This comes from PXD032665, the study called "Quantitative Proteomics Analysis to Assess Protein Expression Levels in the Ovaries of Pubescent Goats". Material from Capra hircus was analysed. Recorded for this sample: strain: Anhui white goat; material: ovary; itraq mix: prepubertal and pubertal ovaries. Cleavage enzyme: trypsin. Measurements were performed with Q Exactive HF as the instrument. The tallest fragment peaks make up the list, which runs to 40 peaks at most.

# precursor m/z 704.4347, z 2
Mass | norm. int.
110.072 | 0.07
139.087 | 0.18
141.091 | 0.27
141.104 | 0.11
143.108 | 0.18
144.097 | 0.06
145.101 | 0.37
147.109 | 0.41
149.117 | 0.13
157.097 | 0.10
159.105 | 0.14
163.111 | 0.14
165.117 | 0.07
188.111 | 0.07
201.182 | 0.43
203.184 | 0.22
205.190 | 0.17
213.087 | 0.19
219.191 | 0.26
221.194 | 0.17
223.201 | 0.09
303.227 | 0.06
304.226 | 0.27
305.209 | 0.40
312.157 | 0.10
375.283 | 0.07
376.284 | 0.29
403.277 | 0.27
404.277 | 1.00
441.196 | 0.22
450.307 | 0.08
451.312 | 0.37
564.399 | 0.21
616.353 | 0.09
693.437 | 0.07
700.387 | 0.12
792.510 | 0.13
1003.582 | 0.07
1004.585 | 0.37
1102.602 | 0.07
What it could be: {"[iTRAQ8plex]-VPDVELK[iTRAQ8plex]": 0.95}
Modified residues: an iTRAQ 8-plex tag on the N-terminus and an iTRAQ 8-plex tag on K7; Calculated mass: 1406.8594 Da; Bonds covered: 5 of 6; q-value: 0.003; Neutral mass: 1406.855 Da
Peaks accounted for: 305.209 -> cleaved tag, 376.284 -> a1, 404.277 -> b1, 441.196 -> int. PDVE, 451.312 -> y1, 564.399 -> y2, 616.353 -> b3, 693.437 -> y3, 792.510 -> y4, 1004.585 -> y6